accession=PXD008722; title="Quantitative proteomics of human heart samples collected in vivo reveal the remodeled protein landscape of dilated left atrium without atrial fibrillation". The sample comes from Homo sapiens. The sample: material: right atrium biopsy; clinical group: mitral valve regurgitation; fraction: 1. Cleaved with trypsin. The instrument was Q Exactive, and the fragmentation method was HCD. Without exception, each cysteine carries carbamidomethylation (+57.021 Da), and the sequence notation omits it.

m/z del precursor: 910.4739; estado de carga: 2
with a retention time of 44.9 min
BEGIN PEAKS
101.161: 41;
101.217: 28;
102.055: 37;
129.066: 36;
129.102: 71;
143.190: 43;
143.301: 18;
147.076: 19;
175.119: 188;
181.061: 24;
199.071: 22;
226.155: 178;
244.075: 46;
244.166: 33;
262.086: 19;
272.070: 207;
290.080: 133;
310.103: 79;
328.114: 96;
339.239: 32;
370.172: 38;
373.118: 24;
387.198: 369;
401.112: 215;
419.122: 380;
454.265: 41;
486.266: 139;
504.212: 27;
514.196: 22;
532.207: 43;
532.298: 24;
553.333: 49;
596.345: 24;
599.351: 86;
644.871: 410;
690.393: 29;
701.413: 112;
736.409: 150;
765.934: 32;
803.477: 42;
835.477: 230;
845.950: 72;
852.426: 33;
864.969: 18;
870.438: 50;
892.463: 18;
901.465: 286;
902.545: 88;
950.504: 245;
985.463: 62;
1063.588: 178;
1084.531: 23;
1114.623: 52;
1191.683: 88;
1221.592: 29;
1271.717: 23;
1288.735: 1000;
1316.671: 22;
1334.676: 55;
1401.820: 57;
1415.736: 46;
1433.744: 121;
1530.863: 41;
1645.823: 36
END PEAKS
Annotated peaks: 175.119 -> y1 | 387.198 -> y3 | 486.266 -> y4 | 599.351 -> y5 | 736.409 -> y6 | 835.477 -> y7 | 950.504 -> y8 | 1063.588 -> y9 | 532.298 -> y9++ | 1191.683 -> y10 | 596.345 -> y10++ | 1288.735 -> y11 | 644.871 -> y11++ | 1401.820 -> y12 | 701.413 -> y12++ | 1530.863 -> y13 | 765.934 -> y13++ | 845.950 -> y14++ | 290.080 -> b2 | 419.122 -> b3 | 532.207 -> b4 | 870.438 -> b7 | 985.463 -> b8 | 1084.531 -> b9 | 1221.592 -> b10 | 1334.676 -> b11 | 1433.744 -> b12 | 1645.823 -> b14 | 370.172 -> y3-NH3 | 1271.717 -> y11-NH3 | 272.070 -> b2-H2O | 401.112 -> b3-H2O | 514.196 -> b4-H2O | 852.426 -> b7-H2O | 1316.671 -> b11-H2O | 1415.736 -> b12-H2O | 102.055 -> a1 | 262.086 -> a2 | 504.212 -> a4 | 901.465 -> precursor-H2O++ | 226.155 -> int PK | 339.239 -> int LPK | 454.265 -> int PKID | 553.333 -> int PKIDV | 690.393 -> int PKIDVH
Candidates:
1. ECELPKIDVHLVPDR - 99%
Formula: C79H130N22O25S; Precursor error: +1.9 ppm; Intensity explained: 88%; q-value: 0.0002; Measured neutral mass: 1818.933 Da; Order taken from the database: P13-D14